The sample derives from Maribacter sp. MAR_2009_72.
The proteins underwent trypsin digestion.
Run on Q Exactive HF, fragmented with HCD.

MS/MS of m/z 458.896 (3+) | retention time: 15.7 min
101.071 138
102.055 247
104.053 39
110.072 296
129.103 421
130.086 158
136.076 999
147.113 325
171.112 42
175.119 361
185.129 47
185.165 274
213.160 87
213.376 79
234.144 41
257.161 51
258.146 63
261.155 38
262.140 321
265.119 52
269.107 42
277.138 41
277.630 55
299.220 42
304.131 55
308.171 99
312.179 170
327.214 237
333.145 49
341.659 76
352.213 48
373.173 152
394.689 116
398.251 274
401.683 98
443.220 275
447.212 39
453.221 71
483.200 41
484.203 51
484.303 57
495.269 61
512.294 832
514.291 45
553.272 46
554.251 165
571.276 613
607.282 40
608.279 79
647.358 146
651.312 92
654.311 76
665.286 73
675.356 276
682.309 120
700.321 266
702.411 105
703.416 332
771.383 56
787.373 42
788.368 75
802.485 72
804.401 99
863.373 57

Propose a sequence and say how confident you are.
RAVANYEQMHR [99%]

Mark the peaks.
Imm-Q at 101.071 | Imm-E at 102.055 | Imm-M at 104.053 | Imm-H at 110.072 | Imm-Y at 136.076 | internal-AV at 171.112 | y1 at 175.119 | internal-MH at 269.107 | y4-NH3²⁺ at 277.630 | a3 at 299.220 | y2 at 312.179 | b3 at 327.214 | y5-H2O²⁺ at 341.659 | b4 at 398.251 | y3 at 443.220 | precursor-NH3³⁺ at 453.221 | a5 at 484.303 | b5-NH3 at 495.269 | b5 at 512.294 | y4-NH3 at 554.251 | y4 at 571.276 | b6 at 675.356 | y5-H2O at 682.309 | y5 at 700.321 | b7-NH3 at 787.373 | b7 at 804.401

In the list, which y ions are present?
y1, y2, y3, y4 and y5.